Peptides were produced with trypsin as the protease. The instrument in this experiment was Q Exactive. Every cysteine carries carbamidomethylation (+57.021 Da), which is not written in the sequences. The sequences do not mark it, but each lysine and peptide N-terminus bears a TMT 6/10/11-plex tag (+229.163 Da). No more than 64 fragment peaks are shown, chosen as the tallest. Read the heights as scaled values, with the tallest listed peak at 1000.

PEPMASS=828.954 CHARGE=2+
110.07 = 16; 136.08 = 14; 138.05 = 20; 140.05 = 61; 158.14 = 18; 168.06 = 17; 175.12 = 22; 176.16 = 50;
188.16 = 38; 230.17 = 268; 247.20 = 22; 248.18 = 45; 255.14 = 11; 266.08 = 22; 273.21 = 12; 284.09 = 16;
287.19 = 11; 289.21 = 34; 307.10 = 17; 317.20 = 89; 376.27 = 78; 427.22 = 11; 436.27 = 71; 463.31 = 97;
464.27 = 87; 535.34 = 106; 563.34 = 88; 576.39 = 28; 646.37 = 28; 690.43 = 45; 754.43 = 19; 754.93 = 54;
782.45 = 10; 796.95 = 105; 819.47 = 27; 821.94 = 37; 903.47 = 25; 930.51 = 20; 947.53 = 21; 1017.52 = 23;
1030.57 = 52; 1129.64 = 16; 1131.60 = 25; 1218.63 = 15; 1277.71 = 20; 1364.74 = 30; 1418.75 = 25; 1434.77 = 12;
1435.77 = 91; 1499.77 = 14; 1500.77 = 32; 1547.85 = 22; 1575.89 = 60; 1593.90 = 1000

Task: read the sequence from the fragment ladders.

Charge 2+ and m/z 828.954 put the neutral mass of the precursor at 1655.893 Da.

From the C-terminus, the y series, with water plus one proton (19.018) as its origin:
y1 376.27: +357.25 = K(+229.16)
y2 463.31: +87.04 = S
y3 576.39: +113.08 = L/I
y4 690.43: +114.04 = N
y5 819.47: +129.04 = E
y6 947.53: +128.06 = Q
What remains between the final y ion and the whole peptide (MH+)? 709.37 = unidentified residues

b series | from N-terminus | start H+ (1.007):
b1 317.20: +316.19 = S with the terminal +229.16
b2 464.27: +147.07 = F
b3 563.34: +99.07 = V

Across the two ladders, b 563.34 to the complement of y 947.53: 147.04 = M(+15.99)

The matched peptide reads SFVM(ox)QENISK and has a calculated mass of 1655.896 Da. The mass differences alone cannot distinguish L from I.

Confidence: 99%
Annotated peaks: 230.17 [whole tag]; 289.21 [a1]; 317.20 [b1]; 376.27 [y1]; 436.27 [a2]; 463.31 [y2]; 464.27 [b2]; 535.34 [a3]; 563.34 [b3]; 576.39 [y3]; 646.37 [b4-CH4SO]; 690.43 [y4]; 796.95 [precursor-CH4SO(2+)]; 819.47 [y5]; 903.47 [b6-CH4SO]; 930.51 [y6-NH3]; 947.53 [y6]; 1017.52 [b7-CH4SO]; 1030.57 [y7-CH4SO]; 1129.64 [y8-CH4SO]